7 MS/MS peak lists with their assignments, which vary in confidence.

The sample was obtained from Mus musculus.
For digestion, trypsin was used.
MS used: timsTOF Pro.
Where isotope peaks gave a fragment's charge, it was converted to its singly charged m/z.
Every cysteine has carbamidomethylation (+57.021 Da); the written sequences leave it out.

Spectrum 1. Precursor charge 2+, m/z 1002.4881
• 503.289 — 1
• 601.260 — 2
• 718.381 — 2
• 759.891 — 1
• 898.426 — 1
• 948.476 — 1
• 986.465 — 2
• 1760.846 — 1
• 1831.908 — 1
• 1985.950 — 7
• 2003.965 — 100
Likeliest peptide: ATAQDNPK[Lactyl]SATEQSGTGIR - 40%
Assignments: y5 at 503.289, b6 at 601.260, y7 at 718.381, b8 at 898.426, y9 at 948.476, y16 at 1760.846, parent at 2003.965

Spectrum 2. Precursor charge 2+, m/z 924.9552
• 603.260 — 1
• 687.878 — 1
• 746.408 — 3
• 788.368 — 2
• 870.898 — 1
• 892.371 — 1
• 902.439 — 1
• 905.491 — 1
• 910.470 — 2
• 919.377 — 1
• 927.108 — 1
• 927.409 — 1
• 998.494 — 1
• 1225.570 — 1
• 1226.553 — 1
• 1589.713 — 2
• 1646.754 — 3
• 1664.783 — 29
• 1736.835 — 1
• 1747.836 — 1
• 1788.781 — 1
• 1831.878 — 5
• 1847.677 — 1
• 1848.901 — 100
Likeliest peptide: IAPVENDNSYDELK[hydroxyisobutyryl]R - 40%
Assignments: y5 at 746.408, y9 at 1225.570, y13-H2O at 1646.754, y13 at 1664.783, parent at 1848.901

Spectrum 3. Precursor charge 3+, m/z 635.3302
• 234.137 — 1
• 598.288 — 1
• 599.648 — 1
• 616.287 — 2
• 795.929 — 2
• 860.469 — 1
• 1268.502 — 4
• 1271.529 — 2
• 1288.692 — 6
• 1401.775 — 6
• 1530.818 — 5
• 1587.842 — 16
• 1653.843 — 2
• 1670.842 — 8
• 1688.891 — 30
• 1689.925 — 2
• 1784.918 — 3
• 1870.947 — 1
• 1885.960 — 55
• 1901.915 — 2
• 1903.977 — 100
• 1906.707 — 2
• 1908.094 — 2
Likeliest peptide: TNTGEISQK[hydroxyisobutyryl]HFLLDSK - 40%
Assignments: b6-H2O at 598.288, y10 at 1288.692, y11 at 1401.775, y12 at 1530.818, y13 at 1587.842, b14 at 1670.842, y14 at 1688.891, y15-H2O at 1784.918, parent at 1903.977

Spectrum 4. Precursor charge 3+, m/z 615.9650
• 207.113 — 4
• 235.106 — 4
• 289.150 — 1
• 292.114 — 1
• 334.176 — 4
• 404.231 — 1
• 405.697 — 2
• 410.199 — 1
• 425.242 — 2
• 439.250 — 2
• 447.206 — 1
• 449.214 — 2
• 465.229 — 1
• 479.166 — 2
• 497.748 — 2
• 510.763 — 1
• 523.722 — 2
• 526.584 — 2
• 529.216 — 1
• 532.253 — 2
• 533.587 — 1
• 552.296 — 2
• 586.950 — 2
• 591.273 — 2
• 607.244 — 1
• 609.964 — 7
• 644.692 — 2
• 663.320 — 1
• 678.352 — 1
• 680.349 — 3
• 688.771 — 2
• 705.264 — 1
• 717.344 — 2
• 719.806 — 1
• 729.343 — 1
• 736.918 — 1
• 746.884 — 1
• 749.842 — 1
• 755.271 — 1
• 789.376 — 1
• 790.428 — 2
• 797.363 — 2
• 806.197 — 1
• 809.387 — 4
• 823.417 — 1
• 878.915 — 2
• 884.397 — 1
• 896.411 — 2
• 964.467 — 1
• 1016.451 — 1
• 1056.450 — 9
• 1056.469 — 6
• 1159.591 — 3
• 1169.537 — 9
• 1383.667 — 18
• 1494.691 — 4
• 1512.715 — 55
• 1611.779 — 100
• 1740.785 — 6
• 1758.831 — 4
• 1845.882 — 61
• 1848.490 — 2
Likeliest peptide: SFVEK[hydroxyisobutyryl]LCSEQGNHPK - 90%
Modified residues: hydroxyisobutyrylation on K5
Precursor error: +0.3 ppm
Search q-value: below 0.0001
Assignments: a2 at 207.113, b2 at 235.106, b3 at 334.176, y5 at 552.296, y14^3 at 586.950, parent-H2O^3 at 609.964, y6-NH3 at 663.320, y6 at 680.349, b6 at 790.428, y7 at 809.387, y8 at 896.411, y9 at 1056.450, y10 at 1169.537, y11 at 1383.667, y12-H2O at 1494.691, y12 at 1512.715, y13 at 1611.779, y14 at 1758.831, parent at 1845.882

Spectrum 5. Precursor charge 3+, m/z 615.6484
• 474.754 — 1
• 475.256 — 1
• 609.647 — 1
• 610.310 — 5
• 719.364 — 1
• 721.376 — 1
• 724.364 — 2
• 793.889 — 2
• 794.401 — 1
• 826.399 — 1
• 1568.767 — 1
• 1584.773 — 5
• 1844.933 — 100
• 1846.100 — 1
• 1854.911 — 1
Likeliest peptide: FIHVSHLNASMK[Lactyl]SSSK - 40%
Assignments: b8^2 at 474.754, b8^2+i at 475.256, parent-H2O^3 at 609.647, b11-H2O^2 at 610.310, b12^2 at 719.364, b6 at 721.376, y13^2 at 724.364, y7 at 826.399, y14 at 1584.773, parent at 1844.933

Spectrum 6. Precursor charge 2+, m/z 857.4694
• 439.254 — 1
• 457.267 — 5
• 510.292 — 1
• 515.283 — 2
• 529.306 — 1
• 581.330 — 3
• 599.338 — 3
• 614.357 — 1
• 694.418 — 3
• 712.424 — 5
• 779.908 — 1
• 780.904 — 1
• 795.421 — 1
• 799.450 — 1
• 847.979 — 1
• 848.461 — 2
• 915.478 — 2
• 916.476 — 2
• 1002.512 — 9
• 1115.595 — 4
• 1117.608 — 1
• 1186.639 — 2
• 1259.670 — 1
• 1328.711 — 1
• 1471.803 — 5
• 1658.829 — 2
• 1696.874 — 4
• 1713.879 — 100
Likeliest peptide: ELK[hydroxyisobutyryl]AAISDSVVEPAAK - 90%
Modified residues: hydroxyisobutyrylation on K3
Precursor error: +2.7 ppm
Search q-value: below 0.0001
Assignments: b3-H2O at 439.254, b3 at 457.267, b4-H2O at 510.292, y5 at 515.283, b5-H2O at 581.330, b5 at 599.338, y6 at 614.357, b6-H2O at 694.418, b6 at 712.424, b7 at 799.450, parent-H2O^2 at 848.461, y9 at 915.478, y10 at 1002.512, y11 at 1115.595, y12 at 1186.639, y14 at 1471.803

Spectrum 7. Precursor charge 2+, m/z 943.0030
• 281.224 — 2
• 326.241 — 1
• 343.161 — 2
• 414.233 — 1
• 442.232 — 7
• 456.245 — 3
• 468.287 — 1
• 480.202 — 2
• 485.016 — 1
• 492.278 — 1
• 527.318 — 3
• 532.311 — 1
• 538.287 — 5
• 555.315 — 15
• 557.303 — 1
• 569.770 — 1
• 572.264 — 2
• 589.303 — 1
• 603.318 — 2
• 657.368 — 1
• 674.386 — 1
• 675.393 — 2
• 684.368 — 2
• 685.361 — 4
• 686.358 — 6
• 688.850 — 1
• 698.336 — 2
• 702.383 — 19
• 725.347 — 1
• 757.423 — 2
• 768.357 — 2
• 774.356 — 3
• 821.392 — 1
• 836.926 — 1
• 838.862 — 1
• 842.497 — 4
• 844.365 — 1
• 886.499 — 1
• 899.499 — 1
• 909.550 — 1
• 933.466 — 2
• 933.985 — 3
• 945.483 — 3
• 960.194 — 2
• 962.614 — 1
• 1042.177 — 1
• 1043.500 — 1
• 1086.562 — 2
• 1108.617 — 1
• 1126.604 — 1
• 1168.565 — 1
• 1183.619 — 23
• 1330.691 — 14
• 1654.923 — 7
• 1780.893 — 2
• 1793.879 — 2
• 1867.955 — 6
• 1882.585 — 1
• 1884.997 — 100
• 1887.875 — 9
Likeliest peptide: LVDNIFPEDPK[hydroxyisobutyryl]DGLVK - 30%; else LVDNIFPEDPKDGLVK[hydroxyisobutyryl] - 10%
Assignments, assuming the first: internal DNI at 343.161, a4 at 414.233, b4 at 442.232, a5 at 527.318, b5-NH3 at 538.287, b5 at 555.315, a6 at 674.386, b6-H2O at 684.368, b6-NH3 at 685.361, b6 at 702.383, y14^2 at 836.926, y7 at 842.497, b9 at 1043.500, y9 at 1086.562, y10 at 1183.619, y11 at 1330.691, parent at 1884.997